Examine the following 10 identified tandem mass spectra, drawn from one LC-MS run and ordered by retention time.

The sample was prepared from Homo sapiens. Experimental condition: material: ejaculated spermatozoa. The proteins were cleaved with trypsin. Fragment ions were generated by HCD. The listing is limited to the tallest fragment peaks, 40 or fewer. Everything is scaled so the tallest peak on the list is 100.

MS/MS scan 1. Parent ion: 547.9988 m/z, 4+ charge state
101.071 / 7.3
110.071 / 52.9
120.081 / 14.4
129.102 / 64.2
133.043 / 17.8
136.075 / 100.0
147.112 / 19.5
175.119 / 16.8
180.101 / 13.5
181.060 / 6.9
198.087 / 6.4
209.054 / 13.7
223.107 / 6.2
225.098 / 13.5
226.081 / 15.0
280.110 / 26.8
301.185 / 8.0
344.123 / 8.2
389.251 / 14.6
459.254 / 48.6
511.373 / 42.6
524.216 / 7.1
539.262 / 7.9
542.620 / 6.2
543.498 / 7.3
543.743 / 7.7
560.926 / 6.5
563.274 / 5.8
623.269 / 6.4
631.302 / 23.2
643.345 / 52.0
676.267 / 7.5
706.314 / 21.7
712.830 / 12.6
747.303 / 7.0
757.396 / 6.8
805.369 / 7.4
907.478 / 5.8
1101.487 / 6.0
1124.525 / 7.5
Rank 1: QNYSSNAYHMSSTMKPNTK (probable, 90%)
Calculated mass: 2187.9677 Da | Intensity explained: 56% | Bonds covered: 6 of 18 | Source protein: Testis-specific gene 10 protein (TSGA10, Q9BZW7) | Measured neutral mass: 2187.966 Da
Peaks accounted for: [(101.07, "a1"), (110.07, "Imm-H"), (129.10, "y1-H2O"), (136.08, "Imm-Y"), (147.11, "y1"), (225.10, "b2-H2O"), (226.08, "b2-NH3"), (459.25, "y4"), (524.22, "b9-H2O²⁺"), (543.50, "parent-H2O⁴⁺"), (543.74, "parent-NH3⁴⁺"), (631.30, "y11²⁺"), (676.27, "b6-H2O"), (712.83, "y12²⁺"), (747.30, "b7-H2O"), (805.37, "y14²⁺"), (1124.53, "y10")]

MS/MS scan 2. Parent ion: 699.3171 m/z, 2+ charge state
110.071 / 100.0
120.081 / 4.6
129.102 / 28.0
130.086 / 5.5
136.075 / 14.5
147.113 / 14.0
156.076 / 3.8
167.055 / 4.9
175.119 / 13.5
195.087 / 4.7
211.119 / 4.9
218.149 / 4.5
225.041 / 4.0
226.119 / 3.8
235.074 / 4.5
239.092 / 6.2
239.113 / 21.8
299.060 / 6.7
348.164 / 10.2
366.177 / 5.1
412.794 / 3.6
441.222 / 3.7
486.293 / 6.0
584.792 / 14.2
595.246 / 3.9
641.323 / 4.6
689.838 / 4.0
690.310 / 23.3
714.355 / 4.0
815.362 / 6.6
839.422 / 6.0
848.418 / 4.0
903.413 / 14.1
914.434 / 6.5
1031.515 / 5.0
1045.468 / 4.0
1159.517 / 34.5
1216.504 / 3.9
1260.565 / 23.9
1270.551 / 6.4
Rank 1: HTNMVDYNTFR (confident, 99%)
Calculated mass: 1396.6194 Da | Intensity explained: 58% | Bonds covered: 6 of 10 | Source protein: EF-hand domain-containing family member C2 (EFHC2, Q5JST6) | Measured neutral mass: 1396.620 Da
Peaks accounted for: [(110.07, "Imm-H"), (120.08, "Imm-F"), (136.08, "Imm-Y"), (175.12, "y1"), (211.12, "a2"), (239.11, "b2"), (690.31, "parent-H2O²⁺"), (815.36, "y6"), (914.43, "y7"), (1045.47, "y8"), (1159.52, "y9"), (1260.57, "y10")]

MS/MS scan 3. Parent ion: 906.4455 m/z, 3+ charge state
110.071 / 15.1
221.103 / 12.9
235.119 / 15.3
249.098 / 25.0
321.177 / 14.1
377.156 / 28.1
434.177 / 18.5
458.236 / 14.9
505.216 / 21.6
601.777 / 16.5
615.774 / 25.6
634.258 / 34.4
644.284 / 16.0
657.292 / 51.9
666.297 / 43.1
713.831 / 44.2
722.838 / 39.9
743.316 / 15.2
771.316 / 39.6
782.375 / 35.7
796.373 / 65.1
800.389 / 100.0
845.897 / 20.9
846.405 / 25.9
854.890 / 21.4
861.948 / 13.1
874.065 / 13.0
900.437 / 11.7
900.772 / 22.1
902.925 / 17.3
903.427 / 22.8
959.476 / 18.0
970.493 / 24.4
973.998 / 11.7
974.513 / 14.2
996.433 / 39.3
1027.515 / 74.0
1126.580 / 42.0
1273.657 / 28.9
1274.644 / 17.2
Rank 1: [Gln->pyro-Glu]-QHQGAEHPQPHTLFVGGLPASSHSSK (confident, 99%)
Calculated mass: 2716.3106 Da | Intensity explained: 86% | Bonds covered: 17 of 25 | Source protein: Laminin subunit alpha-5 (LAMA5, O15230) | Measured neutral mass: 2716.315 Da
Peaks accounted for: [(110.07, "Imm-H"), (221.10, "a2"), (235.12, "int HP"), (249.10, "b2"), (321.18, "y3"), (377.16, "b3"), (434.18, "b4"), (458.24, "y4"), (505.22, "b5"), (615.77, "b11²⁺"), (634.26, "b6"), (657.29, "b12-H2O²⁺"), (666.30, "b12²⁺"), (713.83, "b13-H2O²⁺"), (722.84, "b13²⁺"), (743.32, "a7"), (771.32, "b7"), (782.38, "y8-H2O"), (796.37, "b14²⁺"), (800.39, "y8"), (900.44, "parent-H2O³⁺"), (900.77, "parent-NH3³⁺"), (902.93, "b17²⁺"), (903.43, "b17²⁺ iso1"), (959.48, "b18²⁺"), (970.49, "y10"), (974.00, "y19²⁺"), (996.43, "b9"), (1027.52, "y11"), (1126.58, "y12"), (1273.66, "y13")]

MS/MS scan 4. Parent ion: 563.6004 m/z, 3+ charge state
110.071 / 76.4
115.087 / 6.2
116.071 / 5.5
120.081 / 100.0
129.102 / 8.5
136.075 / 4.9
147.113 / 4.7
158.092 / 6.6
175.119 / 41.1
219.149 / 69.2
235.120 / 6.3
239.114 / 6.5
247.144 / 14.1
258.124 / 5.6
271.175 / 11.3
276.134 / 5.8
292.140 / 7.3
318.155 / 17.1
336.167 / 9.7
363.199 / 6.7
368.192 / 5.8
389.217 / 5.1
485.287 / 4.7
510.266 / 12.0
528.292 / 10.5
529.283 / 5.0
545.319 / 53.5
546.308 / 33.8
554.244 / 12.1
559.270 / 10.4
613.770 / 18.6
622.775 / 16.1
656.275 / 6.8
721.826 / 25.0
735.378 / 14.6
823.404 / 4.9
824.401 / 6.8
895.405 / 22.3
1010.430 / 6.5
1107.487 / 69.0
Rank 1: VFPTHPDC[Carbamidomethyl]PQFSTR (confident, 99%)
Calculated mass: 1687.7777 Da | Intensity explained: 74% | Bonds covered: 9 of 13 | Source protein: Coiled-coil domain-containing protein 27 (CCDC27, Q2M243) | Measured neutral mass: 1687.779 Da
Peaks accounted for: [(110.07, "Imm-H"), (120.08, "Imm-F"), (158.09, "y1-NH3"), (175.12, "y1"), (219.15, "a2"), (235.12, "int HP"), (239.11, "int TH"), (247.14, "b2"), (276.13, "int QF"), (318.16, "int PTH-H2O"), (336.17, "int PTH"), (363.20, "y3"), (368.19, "y6²⁺"), (510.27, "y4"), (554.24, "y9²⁺"), (613.77, "y10-H2O²⁺"), (622.78, "y10²⁺"), (721.83, "y12²⁺"), (735.38, "y6"), (895.41, "y7"), (1010.43, "y8"), (1107.49, "y9")]

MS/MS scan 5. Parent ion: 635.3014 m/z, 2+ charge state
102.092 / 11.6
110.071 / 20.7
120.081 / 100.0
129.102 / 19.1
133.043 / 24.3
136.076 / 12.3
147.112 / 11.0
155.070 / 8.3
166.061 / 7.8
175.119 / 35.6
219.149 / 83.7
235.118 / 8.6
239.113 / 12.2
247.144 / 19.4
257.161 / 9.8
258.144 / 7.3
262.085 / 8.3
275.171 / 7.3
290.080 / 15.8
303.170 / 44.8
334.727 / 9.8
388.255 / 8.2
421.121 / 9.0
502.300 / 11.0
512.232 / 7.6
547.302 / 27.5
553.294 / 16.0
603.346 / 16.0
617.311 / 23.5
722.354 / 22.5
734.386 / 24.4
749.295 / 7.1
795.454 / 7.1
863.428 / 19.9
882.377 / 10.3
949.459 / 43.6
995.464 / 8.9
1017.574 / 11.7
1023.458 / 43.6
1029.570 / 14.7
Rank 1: FVC[Carbamidomethyl]EMTNLQK (confident, 99%)
Calculated mass: 1268.5893 Da | Intensity explained: 55% | Bonds covered: 8 of 9 | Source protein: Coiled-coil domain-containing protein 150 (CCDC150, Q8NCX0) | Measured neutral mass: 1268.588 Da
Peaks accounted for: [(120.08, "Imm-F"), (129.10, "y1-H2O"), (133.04, "Imm-C(cam)"), (147.11, "y1"), (219.15, "a2"), (247.14, "b2"), (257.16, "y2-H2O"), (258.14, "y2-NH3"), (262.09, "int C[Carbamidomethyl]E-CO"), (275.17, "y2"), (290.08, "int C[Carbamidomethyl]E"), (388.26, "y3"), (421.12, "int C[Carbamidomethyl]EM"), (502.30, "y4"), (512.23, "y8²⁺"), (603.35, "y5"), (734.39, "y6"), (863.43, "y7"), (1023.46, "y8")]

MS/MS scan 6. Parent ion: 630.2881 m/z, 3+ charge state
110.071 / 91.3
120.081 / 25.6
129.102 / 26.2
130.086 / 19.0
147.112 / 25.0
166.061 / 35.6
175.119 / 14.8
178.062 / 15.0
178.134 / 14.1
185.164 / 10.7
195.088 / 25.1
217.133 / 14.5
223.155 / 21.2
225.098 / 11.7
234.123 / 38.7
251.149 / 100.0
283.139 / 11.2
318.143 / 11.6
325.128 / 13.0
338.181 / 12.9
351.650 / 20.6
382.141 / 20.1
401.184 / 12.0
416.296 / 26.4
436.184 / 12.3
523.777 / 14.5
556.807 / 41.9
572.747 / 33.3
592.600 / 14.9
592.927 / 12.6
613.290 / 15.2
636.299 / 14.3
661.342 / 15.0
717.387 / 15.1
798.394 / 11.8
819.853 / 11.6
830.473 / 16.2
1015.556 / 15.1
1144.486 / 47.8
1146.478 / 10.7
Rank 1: LHSFM[Oxidation]LPC[Carbamidomethyl]NHSLC[Carbamidomethyl]EK (probable, 90%)
Calculated mass: 1887.8430 Da | Intensity explained: 56% | Bonds covered: 6 of 14 | Source protein: Tripartite motif-containing protein 42 (TRIM42, Q8IWZ5) | Measured neutral mass: 1887.842 Da
Peaks accounted for: [(110.07, "Imm-H"), (120.08, "Imm-F"), (129.10, "y1-H2O"), (130.09, "y1-NH3"), (147.11, "y1"), (223.16, "a2"), (225.10, "int HS"), (234.12, "b4-H2O²⁺"), (251.15, "b2"), (338.18, "b3"), (382.14, "int SFM[Oxidation]"), (436.18, "y3"), (572.75, "y9²⁺"), (636.30, "y5"), (819.85, "y13²⁺"), (1144.49, "y9")]

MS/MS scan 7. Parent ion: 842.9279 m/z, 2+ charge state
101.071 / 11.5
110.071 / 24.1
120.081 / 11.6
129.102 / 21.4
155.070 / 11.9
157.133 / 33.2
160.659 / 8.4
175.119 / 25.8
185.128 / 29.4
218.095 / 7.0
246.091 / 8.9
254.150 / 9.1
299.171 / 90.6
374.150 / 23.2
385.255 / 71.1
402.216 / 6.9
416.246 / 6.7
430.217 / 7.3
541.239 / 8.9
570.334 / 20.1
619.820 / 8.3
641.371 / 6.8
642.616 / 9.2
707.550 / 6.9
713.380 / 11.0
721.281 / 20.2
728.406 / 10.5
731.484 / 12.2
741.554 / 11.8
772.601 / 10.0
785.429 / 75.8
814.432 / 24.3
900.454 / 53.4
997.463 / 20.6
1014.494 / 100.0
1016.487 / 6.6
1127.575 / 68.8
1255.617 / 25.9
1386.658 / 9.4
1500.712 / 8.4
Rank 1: AINMQLNN[Deamidated]GSAGQPIR (confident, 99%)
Calculated mass: 1683.8363 Da | Intensity explained: 77% | Bonds covered: 12 of 15 | Source protein: Spermatogenesis-associated protein 32 (SPATA32, Q96LK8) | Measured neutral mass: 1683.841 Da
Peaks accounted for: [(101.07, "Imm-Q"), (157.13, "a2"), (175.12, "y1"), (185.13, "b2"), (218.10, "int NM-CO"), (246.09, "int NM"), (299.17, "b3"), (374.15, "int NMQ"), (385.26, "y3"), (402.22, "a4"), (430.22, "b4"), (541.24, "b5-NH3"), (570.33, "y5"), (641.37, "y6"), (728.41, "y7"), (785.43, "y8"), (900.45, "y9"), (997.46, "y10-NH3"), (1014.49, "y10"), (1127.58, "y11"), (1255.62, "y12"), (1386.66, "y13"), (1500.71, "y14")]

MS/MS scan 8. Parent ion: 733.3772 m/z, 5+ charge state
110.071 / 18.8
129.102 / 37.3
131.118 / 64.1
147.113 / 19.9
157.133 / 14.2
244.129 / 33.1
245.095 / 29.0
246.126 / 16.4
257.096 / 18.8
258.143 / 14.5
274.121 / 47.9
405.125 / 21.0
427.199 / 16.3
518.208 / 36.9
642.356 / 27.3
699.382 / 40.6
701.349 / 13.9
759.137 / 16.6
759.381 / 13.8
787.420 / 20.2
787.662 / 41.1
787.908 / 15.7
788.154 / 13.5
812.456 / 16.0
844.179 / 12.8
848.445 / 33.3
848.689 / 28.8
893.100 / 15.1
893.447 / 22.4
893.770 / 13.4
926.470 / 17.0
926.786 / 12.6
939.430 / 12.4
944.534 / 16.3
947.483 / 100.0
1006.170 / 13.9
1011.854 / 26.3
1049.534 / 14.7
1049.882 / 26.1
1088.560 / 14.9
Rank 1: LC[Carbamidomethyl]SGVLGTVVHGKVLQHYQESDKGEELGPGNVQK (probable, 90%)
Calculated mass: 3661.8522 Da | Intensity explained: 35% | Bonds covered: 9 of 33 | Source protein: Mitochondrial carrier homolog 2 (MTCH2, Q9Y6C9) | Measured neutral mass: 3661.850 Da
Peaks accounted for: [(110.07, "Imm-H"), (129.10, "y1-H2O"), (147.11, "y1"), (244.13, "int SGV"), (246.13, "a2"), (258.14, "y2-NH3"), (274.12, "b2"), (642.36, "y6"), (699.38, "y7"), (812.46, "y8"), (893.10, "y24³⁺"), (939.43, "y17²⁺"), (1011.85, "y28³⁺"), (1049.53, "y29³⁺")]

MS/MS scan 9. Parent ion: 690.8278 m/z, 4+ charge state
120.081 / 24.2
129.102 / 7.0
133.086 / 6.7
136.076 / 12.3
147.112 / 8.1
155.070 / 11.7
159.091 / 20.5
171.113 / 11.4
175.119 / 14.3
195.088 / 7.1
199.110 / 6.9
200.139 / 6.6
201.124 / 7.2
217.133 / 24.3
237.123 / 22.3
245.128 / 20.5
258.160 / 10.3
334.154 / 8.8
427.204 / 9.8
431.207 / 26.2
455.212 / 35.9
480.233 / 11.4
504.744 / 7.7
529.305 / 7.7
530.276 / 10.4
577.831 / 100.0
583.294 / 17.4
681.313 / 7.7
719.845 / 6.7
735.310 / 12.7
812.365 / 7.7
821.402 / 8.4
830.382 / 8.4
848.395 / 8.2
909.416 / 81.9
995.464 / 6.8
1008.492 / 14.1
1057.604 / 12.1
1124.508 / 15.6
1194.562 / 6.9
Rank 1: TYMTHTIFEPTPFWVPNN[Deamidated]GVHDR (probable, 90%) / TYMTHTIFEPTPFWVPN[Deamidated]NGVHDR (unlikely, 10%)
Calculated mass: 2759.2802 Da | Intensity explained: 67% | Bonds covered: 12 of 22 | Source protein: Beta-galactosidase-1-like protein (GLB1L, Q6UWU2) | Measured neutral mass: 2759.282 Da
Peaks accounted for (first sequence): [(120.08, "Imm-F"), (136.08, "Imm-Y"), (159.09, "Imm-W"), (175.12, "y1"), (217.13, "int PF-CO"), (237.12, "a2"), (245.13, "int PF"), (334.15, "int FW"), (427.20, "y3"), (431.21, "int PFW"), (455.21, "y8²⁺"), (480.23, "y12³⁺"), (504.74, "y9²⁺"), (530.28, "int PFWV"), (583.29, "y5"), (719.85, "y12²⁺"), (735.31, "b6"), (812.37, "y7"), (830.38, "b7-H2O"), (848.40, "b7"), (909.42, "y8"), (995.46, "b8"), (1008.49, "y9"), (1124.51, "b9"), (1194.56, "y10")]

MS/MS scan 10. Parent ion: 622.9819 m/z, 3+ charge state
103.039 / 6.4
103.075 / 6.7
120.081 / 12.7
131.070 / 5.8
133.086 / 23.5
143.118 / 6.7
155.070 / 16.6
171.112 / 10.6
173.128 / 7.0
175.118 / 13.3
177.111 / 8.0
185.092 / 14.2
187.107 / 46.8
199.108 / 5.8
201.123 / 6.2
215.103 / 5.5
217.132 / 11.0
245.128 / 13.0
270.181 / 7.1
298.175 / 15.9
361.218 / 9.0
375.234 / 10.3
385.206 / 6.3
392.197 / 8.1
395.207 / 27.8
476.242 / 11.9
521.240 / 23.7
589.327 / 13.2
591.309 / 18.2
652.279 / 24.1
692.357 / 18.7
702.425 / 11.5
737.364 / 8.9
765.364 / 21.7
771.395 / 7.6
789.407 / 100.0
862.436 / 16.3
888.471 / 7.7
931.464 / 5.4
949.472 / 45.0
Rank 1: DVPFFEMLVPTTDTVR (probable, 90%)
Calculated mass: 1865.9233 Da | Intensity explained: 65% | Bonds covered: 7 of 15 | Source protein: Dynein axonemal heavy chain 6 (DNAH6, Q9C0G6) | Measured neutral mass: 1865.924 Da
Peaks accounted for: [(120.08, "Imm-F"), (171.11, "int PT-CO"), (173.13, "int TV-CO"), (175.12, "y1"), (187.11, "a2"), (199.11, "int PT"), (201.12, "int TV"), (215.10, "b2"), (217.13, "int PF-CO"), (245.13, "int PF"), (298.18, "int VPT"), (375.23, "y3"), (392.20, "int PFF"), (395.21, "y7²⁺"), (521.24, "int PFFE"), (591.31, "y5"), (652.28, "int PFFEM"), (692.36, "y6"), (765.36, "int PFFEML"), (771.40, "y7-H2O"), (789.41, "y7"), (888.47, "y8")]